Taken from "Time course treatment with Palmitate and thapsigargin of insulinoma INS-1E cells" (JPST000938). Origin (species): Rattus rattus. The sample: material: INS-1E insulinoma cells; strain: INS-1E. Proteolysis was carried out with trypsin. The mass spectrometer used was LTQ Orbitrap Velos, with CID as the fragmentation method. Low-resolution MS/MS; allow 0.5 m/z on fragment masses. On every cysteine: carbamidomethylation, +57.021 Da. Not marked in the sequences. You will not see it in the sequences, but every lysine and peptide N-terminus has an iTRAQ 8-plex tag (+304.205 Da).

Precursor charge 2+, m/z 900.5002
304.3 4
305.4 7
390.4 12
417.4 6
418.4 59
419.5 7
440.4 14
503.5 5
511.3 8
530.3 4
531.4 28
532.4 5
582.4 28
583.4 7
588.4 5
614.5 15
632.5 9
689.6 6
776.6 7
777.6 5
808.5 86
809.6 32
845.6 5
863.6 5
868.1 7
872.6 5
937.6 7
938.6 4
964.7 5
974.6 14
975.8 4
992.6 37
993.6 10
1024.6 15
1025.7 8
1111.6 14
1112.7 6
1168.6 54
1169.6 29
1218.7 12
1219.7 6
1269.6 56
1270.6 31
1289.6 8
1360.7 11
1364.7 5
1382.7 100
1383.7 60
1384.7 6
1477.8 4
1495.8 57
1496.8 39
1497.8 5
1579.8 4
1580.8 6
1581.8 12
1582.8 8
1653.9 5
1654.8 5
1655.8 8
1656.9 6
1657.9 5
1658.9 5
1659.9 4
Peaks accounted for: y4 440.4; y5 511.3; y6 582.4; y8 808.5; y9 937.6; y10 1024.6; y11 1111.6; y12 1168.6; y13 1269.6; y14 1382.7; b1 418.4; b2 531.4; b3 632.5; b4 689.6; b5 776.6; b6 863.6; b7 992.6; b9 1218.7; b10 1289.6; b11 1360.7; y14-H2O 1364.7; b3-H2O 614.5; b6-H2O 845.6; b7-H2O 974.6; a1 390.4; a2 503.5; a7 964.7; b1+i 419.5; b2+i 532.4; y6+i 583.4; b5+i 777.6; y8+i 809.6; y9+i 938.6; b7-H2O+i 975.8; b7+i 993.6; y10+i 1025.7; y11+i 1112.7; y12+i 1169.6; b9+i 1219.7; y13+i 1270.6; y14+i 1383.7
Interpretation: ILTGSSEPEAAPAPR (90%)
PTMs: only the fixed ones
Formula: C71[13C]7H130N21[15N]O26
Error: +7.0 ppm
Explained intensity: 79%
Precursor neutral mass: 1798.986 Da